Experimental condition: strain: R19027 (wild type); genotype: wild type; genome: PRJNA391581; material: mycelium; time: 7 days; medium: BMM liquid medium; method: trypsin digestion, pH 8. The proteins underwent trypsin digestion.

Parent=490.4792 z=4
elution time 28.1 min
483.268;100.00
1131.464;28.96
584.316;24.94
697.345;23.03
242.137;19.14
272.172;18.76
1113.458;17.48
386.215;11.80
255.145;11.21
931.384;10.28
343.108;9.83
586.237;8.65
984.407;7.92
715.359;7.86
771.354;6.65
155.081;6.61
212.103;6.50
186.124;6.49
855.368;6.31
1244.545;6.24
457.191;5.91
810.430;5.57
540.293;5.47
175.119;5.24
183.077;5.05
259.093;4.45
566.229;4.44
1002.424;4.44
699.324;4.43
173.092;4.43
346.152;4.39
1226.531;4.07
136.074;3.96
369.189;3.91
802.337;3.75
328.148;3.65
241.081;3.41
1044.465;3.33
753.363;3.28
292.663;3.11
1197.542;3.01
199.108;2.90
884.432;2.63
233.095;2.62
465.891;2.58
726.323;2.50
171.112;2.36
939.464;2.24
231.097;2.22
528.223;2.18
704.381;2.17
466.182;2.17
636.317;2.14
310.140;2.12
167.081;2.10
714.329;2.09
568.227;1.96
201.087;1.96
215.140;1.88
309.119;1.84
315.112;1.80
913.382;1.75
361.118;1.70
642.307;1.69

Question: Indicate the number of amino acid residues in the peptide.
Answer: Number of residues: 17.

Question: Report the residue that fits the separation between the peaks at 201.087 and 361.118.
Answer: The distance between the peaks is 160.031, which fits the residue mass of cysteine (C) with carbamidomethylation, 160.031.

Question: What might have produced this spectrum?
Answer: EAC[Carbamidomethyl]GKPTEEELMTPNPR 0.99

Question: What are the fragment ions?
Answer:
y1 175.12
y2 272.17
y3 386.22
y4 483.27
y4 2+ 242.14
y5 584.32
y5 2+ 292.66
y6 715.36
b2 201.09
b3 361.12
b9 1002.42
b10 1131.46
b11 1244.55
y2-NH3 255.15
y3-NH3 369.19
y6-H2O 697.35
y7-H2O 810.43
y8-H2O 939.46
b2-H2O 183.08
b3-H2O 343.11
b5-H2O 528.22
b7-H2O 726.32
b8-H2O 855.37
b9-H2O 984.41
b10-H2O 1113.46
b11-H2O 1226.53
a2 173.09
int. PT-CO 171.11
int. GK 186.12
int. PT 199.11
int. PN 212.10
int. TE 231.10
int. MT 233.10
int. EE-H2O 241.08
int. EE 259.09
int. PTE-H2O 310.14
int. PTE 328.15
int. C[Carbamidomethyl]GK 346.15
int. PTEE 457.19
int. PTEEE 586.24
int. PTEEEL 699.32